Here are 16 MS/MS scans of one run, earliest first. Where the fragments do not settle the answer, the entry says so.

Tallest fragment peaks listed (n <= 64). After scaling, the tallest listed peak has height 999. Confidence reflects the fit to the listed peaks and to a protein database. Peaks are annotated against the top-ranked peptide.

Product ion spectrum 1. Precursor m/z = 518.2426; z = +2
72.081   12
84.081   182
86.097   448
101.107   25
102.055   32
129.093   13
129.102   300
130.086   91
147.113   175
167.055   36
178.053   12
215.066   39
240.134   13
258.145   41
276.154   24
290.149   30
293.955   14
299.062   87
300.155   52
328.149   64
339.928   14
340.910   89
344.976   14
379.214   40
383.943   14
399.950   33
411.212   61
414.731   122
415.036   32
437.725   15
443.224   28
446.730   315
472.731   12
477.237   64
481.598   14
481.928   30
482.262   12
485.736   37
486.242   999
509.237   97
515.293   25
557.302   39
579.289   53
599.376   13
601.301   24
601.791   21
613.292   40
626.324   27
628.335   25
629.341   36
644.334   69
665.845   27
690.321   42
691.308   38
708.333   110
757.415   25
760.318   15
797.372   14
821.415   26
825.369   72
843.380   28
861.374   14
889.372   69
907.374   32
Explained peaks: 147.113: y1, 276.154: y2, 579.289: y4, 290.149: y4(2+), 708.333: y5, 821.415: y6, 411.212: y6(2+), 446.730: y7(2+), 215.066: b2, 328.149: b3, 613.292: b5, 889.372: b7, 129.102: y1-18, 130.086: y1-17, 258.145: y2-18, 515.293: y4-64, 644.334: y5-64, 690.321: y5-18, 691.308: y5-17, 757.415: y6-64, 379.214: y6-64(2+), 414.731: y7-64(2+), 437.725: y7-18(2+), 825.369: b7-64, 300.155: a3, 861.374: a7, 486.242: parent-64(2+), 509.237: parent-18(2+), 84.081: imm. K-17, 86.097: imm. L/I, 101.107: imm. K, 102.055: imm. E
Leading candidate: (fo)-DALERM(ox)EK (confidence 90%)
Mods: formylation on the N-terminus and oxidation on M6
Calculated monoisotopic mass: 1034.4703 Da
Order not fixed by the main ion series: none

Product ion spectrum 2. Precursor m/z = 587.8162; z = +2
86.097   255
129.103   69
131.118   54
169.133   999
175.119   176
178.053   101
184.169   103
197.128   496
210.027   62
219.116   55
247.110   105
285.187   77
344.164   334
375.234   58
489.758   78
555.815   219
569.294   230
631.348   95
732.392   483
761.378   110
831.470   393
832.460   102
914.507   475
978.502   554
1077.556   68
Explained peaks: 175.119: y1, 375.234: y3, 631.348: y5, 732.392: y6, 831.470: y7, 978.502: y8, 489.758: y8(2+), 1077.556: y9, 197.128: b2, 344.164: b3, 914.507: y8-64, 169.133: a2, 555.815: parent-64(2+), 219.116: int(VM(ox)-28), 247.110: int(VM(ox))
Leading candidate: PVM(ox)VTQQTVR (confidence 99%)
Mods: oxidation on M3
Calculated monoisotopic mass: 1173.6176 Da
Order not fixed by the main ion series: T8-V9

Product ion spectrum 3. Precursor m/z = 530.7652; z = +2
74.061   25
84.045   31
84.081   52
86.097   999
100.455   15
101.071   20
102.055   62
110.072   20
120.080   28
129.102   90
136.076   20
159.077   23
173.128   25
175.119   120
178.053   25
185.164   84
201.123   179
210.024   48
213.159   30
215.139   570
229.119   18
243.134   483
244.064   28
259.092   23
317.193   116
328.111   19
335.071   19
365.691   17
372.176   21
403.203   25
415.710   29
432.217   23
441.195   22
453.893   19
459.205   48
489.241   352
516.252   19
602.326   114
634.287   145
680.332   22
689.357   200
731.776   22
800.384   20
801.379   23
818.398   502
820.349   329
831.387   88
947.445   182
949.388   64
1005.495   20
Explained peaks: 175.119: y1, 602.326: y5, 689.357: y6, 818.398: y7, 947.445: y8, 243.134: b2, 372.176: b3, 459.205: b4, 800.384: y7-18, 801.379: y7-17, 441.195: b4-18, 215.139: a2, 259.092: int(EE), 84.045: imm. E-18, 86.097: imm. L/I, 102.055: imm. E
Leading candidate: LEESK(fo)AAER (confidence 85%)
Mods: formylation on K5
Calculated monoisotopic mass: 1059.5197 Da
Order not fixed by the main ion series: K5-E8

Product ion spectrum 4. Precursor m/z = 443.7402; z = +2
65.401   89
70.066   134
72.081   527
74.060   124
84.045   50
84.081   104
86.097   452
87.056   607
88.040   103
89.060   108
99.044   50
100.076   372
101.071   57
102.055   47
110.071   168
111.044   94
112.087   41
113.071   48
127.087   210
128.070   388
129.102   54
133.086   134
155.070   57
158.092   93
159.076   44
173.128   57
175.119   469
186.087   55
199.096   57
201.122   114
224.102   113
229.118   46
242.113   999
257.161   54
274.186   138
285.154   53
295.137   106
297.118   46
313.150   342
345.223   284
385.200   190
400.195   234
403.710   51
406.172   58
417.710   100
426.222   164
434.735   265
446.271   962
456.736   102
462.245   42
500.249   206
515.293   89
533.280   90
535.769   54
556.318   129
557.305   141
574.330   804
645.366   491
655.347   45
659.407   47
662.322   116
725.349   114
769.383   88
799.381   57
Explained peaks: 175.119: y1, 274.186: y2, 345.223: y3, 446.271: y4, 574.330: y5, 645.366: y6, 128.070: b1, 242.113: b2, 313.150: b3, 158.092: y1-17, 257.161: y2-17, 556.318: y5-18, 557.305: y5-17, 224.102: b2-18, 295.137: b3-18, 100.076: a1, 285.154: a3, 434.735: parent-18(2+), 186.087: int(NA), 72.081: imm. V, 74.060: imm. T, 84.045: imm. Q-17, 87.056: imm. N, 101.071: imm. Q, 112.087: imm. R-17
Leading candidate: (fo)-VNAQTAVR (confidence 90%)
Mods: formylation on the N-terminus
Calculated monoisotopic mass: 885.4668 Da
Order not fixed by the main ion series: none

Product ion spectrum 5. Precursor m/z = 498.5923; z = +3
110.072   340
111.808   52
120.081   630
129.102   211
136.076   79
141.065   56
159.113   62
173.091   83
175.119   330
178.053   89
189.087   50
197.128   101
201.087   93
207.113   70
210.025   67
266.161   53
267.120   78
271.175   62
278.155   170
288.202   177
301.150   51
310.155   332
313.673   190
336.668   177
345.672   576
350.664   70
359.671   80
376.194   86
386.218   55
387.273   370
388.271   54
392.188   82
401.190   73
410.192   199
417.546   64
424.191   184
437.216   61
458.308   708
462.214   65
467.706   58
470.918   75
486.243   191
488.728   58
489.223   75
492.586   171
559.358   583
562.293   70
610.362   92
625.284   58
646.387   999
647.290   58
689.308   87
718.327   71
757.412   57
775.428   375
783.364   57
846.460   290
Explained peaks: 175.119: y1, 288.202: y2, 387.273: y3, 458.308: y4, 559.358: y5, 646.387: y6, 775.428: y7, 846.460: y8, 266.161: b2, 647.290: b5, 718.327: b6, 359.671: b6(2+), 424.191: b7(2+), 467.706: b8(2+), 271.175: y2-17, 757.412: y7-18, 350.664: b6-18(2+), 492.586: parent-17(3+), 173.091: int(TA), 189.087: int(ST), 201.087: int(AE), 110.072: imm. H, 120.081: imm. F
Leading candidate: HKM(ox)SFAESTAVLR selected as M+1 (confidence 98%)
Mods: oxidation on M3
Calculated monoisotopic mass: 1491.7504 Da
Order not fixed by the main ion series: H1-K2, M3-F5

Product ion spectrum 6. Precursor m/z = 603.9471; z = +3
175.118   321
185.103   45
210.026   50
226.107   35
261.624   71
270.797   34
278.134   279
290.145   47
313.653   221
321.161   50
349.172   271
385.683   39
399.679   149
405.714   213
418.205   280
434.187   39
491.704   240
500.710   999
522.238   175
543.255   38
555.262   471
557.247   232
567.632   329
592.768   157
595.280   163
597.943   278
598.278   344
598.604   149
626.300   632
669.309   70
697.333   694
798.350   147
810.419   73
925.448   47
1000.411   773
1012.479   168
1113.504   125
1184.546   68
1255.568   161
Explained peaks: 175.118: y1, 290.145: y2, 418.205: y3, 555.262: y4, 278.134: y4(2+), 626.300: y5, 313.653: y5(2+), 697.333: y6, 349.172: y6(2+), 810.419: y7, 405.714: y7(2+), 925.448: y8, 1012.479: y9, 185.103: b1, 226.107: b3(2+), 522.238: b4, 261.624: b4(2+), 669.309: b5, 798.350: b6, 399.679: b6(2+), 1000.411: b8, 500.710: b8(2+), 1113.504: b9, 557.247: b9(2+), 592.768: b10(2+), 1255.568: b11, 491.704: b8-18(2+), 597.943: parent-18(3+), 598.278: parent-18(3+) iso1
Leading candidate: (fo)-RHEAFESDLAAHQDR (confidence 85%)
Mods: formylation on the N-terminus
Calculated monoisotopic mass: 1808.8190 Da
Order not fixed by the main ion series: H2-E3

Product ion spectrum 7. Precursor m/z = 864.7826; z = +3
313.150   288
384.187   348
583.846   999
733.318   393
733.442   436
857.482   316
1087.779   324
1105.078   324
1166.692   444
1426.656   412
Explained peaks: 857.482: y8, 1166.692: y11, 583.846: y11(2+), 1105.078: y22(2+), 313.150: b3, 384.187: b4, 1426.656: b15
Leading candidate: (fo)-AVNASGPGKPSDTSEPVLVEARPGTK (confidence 40%)

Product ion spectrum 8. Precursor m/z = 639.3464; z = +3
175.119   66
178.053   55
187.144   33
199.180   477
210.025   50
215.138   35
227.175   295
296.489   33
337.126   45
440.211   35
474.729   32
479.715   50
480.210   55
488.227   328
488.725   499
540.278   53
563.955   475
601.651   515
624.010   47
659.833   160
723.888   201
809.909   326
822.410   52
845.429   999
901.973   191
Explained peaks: 175.119: y1, 723.888: y11(2+), 809.909: y13(2+), 540.278: y13(3+), 845.429: y14(2+), 563.955: y14(3+), 901.973: y15(2+), 601.651: y15(3+), 227.175: b2, 199.180: a2
Leading candidate: ILAGDKNYIT(fo)PEELRR (confidence 35%)

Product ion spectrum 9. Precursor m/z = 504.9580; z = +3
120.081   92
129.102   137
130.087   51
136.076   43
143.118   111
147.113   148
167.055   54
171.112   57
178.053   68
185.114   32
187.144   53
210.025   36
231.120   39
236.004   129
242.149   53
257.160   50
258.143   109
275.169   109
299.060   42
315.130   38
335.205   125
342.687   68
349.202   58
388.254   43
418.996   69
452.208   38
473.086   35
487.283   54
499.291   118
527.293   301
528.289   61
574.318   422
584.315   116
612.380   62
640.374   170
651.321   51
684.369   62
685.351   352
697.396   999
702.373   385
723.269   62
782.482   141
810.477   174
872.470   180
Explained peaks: 147.113: y1, 275.169: y2, 388.254: y3, 574.318: y5, 702.373: y6, 872.470: y8, 527.293: b5, 640.374: b6, 697.396: b7, 349.202: b7(2+), 810.477: b8, 129.102: y1-18, 130.087: y1-17, 257.160: y2-18, 258.143: y2-17, 499.291: y4-18, 684.369: y6-18, 685.351: y6-17, 342.687: y6-18(2+), 612.380: a6, 782.482: a8, 143.118: int(LG-28), 171.112: int(LG), 242.149: int(IQ), 315.130: int(QGE)
Leading candidate: ERGAILGIQGEIQK selected as M+1 (confidence 99%)
Mods: none
Calculated monoisotopic mass: 1510.8467 Da
Order not fixed by the main ion series: E1-I5, G10-E11

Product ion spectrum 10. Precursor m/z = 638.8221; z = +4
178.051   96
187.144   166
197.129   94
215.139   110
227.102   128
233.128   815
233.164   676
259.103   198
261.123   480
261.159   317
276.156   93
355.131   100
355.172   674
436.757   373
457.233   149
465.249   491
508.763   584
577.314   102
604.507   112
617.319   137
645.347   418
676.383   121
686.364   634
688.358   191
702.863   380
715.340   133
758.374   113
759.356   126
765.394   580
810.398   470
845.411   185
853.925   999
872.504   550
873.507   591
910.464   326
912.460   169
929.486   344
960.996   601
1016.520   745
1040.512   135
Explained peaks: 645.347: y10(2+), 702.863: y11(2+), 810.398: y13(2+), 853.925: y14(2+), 910.464: y15(2+), 960.996: y16(2+), 765.394: y19(3+), 259.103: b3, 758.374: y12-17(2+), 845.411: y14-17(2+), 715.340: b7-18
Leading candidate: SGNPYITLSSQDINNKW(ox)DTVRK (confidence 35%)

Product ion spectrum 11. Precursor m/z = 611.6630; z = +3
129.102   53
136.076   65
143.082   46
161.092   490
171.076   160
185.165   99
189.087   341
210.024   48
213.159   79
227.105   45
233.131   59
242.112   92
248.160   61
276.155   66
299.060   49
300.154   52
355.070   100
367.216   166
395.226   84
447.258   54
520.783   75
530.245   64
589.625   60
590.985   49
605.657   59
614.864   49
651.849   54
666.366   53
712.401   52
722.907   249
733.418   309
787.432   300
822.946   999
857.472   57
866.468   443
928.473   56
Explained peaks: 248.160: y2, 395.226: y3, 733.418: y6, 367.216: y6(2+), 666.366: y11(2+), 722.907: y12(2+), 787.432: y13(2+), 822.946: y14(2+), 866.468: y15(2+), 189.087: b2, 129.102: y1-18, 857.472: y15-18(2+), 171.076: b2-18, 242.112: b3-18, 161.092: a2, 605.657: parent-18(3+)
Leading candidate: TSAELRIEAEPIQFTK (confidence 99%)
Mods: none
Calculated monoisotopic mass: 1831.9680 Da
Order not fixed by the main ion series: R6-E10, P11-Q13, T15-K16

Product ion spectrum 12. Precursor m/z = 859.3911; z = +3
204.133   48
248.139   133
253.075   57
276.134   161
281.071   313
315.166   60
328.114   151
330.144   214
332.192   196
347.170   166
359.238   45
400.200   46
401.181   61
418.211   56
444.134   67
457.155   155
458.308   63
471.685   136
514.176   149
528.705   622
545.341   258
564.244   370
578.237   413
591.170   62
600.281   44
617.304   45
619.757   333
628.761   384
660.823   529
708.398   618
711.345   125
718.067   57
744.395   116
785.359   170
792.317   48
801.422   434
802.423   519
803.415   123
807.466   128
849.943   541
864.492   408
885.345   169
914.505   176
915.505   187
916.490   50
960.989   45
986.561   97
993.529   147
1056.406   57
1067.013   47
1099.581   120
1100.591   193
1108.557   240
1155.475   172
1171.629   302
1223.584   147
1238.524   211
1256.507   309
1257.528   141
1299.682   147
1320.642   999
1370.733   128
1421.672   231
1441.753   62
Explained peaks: 359.238: y3, 458.308: y4, 545.341: y5, 708.398: y6, 807.466: y7, 864.492: y8, 993.529: y9, 1108.557: y10, 1223.584: y11, 1320.642: y12, 660.823: y12(2+), 1421.672: y13, 711.345: y13(2+), 1067.013: y19(2+), 281.071: b2, 444.134: b3, 591.170: b4, 471.685: b7(2+), 1056.406: b8, 528.705: b8(2+), 1155.475: b9, 578.237: b9(2+), 1256.507: b10, 628.761: b10(2+), 792.317: b13(2+), 885.345: b15(2+), 1238.524: b10-18, 619.757: b10-18(2+), 253.075: a2, 315.166: int(NVT), 328.114: int(PDD), 457.155: int(PDDE), 514.176: int(PDDEG)
Leading candidate: C(pyrocam)HYM(ox)TIHNVTPDDEGVYSVIAR (confidence 75%)

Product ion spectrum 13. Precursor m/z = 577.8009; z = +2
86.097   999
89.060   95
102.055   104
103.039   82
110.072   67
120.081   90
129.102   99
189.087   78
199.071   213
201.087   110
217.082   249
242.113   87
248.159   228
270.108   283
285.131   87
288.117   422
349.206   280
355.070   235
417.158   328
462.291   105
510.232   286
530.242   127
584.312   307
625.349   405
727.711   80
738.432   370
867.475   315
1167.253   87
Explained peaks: 248.159: y2, 349.206: y3, 462.291: y4, 625.349: y5, 738.432: y6, 867.475: y7, 217.082: b2, 288.117: b3, 417.158: b4, 530.242: b5, 129.102: y1-18, 199.071: b2-18, 270.108: b3-18, 189.087: a2, 201.087: int(AE), 86.097: imm. L/I, 102.055: imm. E
Leading candidate: (fo)-STAELYLTTK (confidence 85%)
Mods: formylation on the N-terminus
Calculated monoisotopic mass: 1153.5867 Da
Order not fixed by the main ion series: S1-T2, T9-K10

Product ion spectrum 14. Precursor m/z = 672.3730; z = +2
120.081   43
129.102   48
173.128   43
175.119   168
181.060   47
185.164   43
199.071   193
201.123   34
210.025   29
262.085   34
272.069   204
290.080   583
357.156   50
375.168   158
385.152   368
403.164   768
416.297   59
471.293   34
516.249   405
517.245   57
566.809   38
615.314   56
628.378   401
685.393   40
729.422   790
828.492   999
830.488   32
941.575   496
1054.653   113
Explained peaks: 175.119: y1, 416.297: y3, 628.378: y5, 729.422: y6, 828.492: y7, 941.575: y8, 471.293: y8(2+), 1054.653: y9, 290.080: b2, 403.164: b3, 516.249: b4, 615.314: b5, 272.069: b2-18, 385.152: b3-18, 262.085: a2, 375.168: a3, 173.128: int(VT-28), 201.123: int(VT)
Leading candidate: (fo)-C(cam)TLLVTPDLKR (confidence 65%); alternatively C(cam)T(fo)LLVTPDLKR (confidence 25%)
Localization is not certain.

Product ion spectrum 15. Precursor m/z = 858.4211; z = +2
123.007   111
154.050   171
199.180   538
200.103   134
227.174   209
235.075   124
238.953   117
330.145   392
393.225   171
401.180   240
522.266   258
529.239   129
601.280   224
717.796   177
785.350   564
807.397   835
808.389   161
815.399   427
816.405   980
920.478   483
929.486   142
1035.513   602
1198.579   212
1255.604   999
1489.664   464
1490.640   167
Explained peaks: 393.225: y3, 522.266: y4, 807.397: y7, 920.478: y8, 1035.513: y9, 1198.579: y10, 1255.604: y11, 1489.664: y13, 227.174: b2, 199.180: a2, 235.075: int(SM(ox))
Leading candidate: LISM(ox)GYDLGEVEFAR (confidence 99%)
Mods: oxidation on M4
Calculated monoisotopic mass: 1714.8236 Da
Order not fixed by the main ion series: S3-M4, G9-V11, F13-R15

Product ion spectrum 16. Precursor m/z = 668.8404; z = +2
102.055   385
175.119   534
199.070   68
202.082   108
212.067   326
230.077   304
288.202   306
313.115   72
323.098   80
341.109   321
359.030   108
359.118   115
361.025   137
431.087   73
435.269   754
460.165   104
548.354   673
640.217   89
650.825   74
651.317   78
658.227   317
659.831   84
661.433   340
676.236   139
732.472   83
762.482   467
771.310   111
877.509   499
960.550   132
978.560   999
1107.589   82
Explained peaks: 175.119: y1, 288.202: y2, 435.269: y3, 548.354: y4, 661.433: y5, 762.482: y6, 877.509: y7, 978.560: y8, 1107.589: y9, 230.077: b2, 359.118: b3, 460.165: b4, 676.236: b6, 960.550: y8-18, 212.067: b2-18, 341.109: b3-18, 658.227: b6-18, 771.310: b7-18, 202.082: a2, 659.831: parent-18(2+), 102.055: imm. E
Leading candidate: (fo)-NSETDTIIFIR (confidence 90%)
Mods: formylation on the N-terminus
Calculated monoisotopic mass: 1335.6670 Da
Order not fixed by the main ion series: N1-S2

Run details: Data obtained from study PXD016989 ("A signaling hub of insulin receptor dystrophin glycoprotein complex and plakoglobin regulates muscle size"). Sample origin: Mus musculus. Conditions of this sample: extract: anion exchange (Resource Q) protein complex fraction, SDS-PAGE lane in-gel digest. Peptides were produced with trypsin as the protease. Fragment spectra were generated by HCD and measured on Q Exactive.